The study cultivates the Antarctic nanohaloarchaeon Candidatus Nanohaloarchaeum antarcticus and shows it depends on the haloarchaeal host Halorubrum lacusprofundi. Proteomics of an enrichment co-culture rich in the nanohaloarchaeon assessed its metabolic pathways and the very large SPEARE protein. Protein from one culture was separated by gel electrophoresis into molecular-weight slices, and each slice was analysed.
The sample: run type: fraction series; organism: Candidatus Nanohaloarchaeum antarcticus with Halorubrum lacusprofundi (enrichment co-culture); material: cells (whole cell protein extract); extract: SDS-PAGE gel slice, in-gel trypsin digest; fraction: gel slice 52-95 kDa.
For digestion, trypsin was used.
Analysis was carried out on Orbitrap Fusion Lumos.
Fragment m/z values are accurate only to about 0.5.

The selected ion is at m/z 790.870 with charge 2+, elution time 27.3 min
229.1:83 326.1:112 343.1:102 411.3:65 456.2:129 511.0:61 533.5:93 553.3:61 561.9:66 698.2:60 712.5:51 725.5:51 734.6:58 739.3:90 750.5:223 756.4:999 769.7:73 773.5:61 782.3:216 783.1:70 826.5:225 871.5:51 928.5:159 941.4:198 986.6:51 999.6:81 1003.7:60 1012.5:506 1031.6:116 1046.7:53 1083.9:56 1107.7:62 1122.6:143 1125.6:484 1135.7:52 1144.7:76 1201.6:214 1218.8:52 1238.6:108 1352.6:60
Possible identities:
* [Carbamidomethyl]-NGNIIADSGEGYASR, medium
Measured neutral mass: 1579.725 Da
Identified fragments:
b2 229.1
b3-NH3 326.1
b3 343.1
b4 456.2
y5 553.3
y7 739.3
y8 826.5
a9 871.5
y9 941.4
y10 1012.5
y11-H2O 1107.7
y11 1125.6
y12 1238.6
y13 1352.6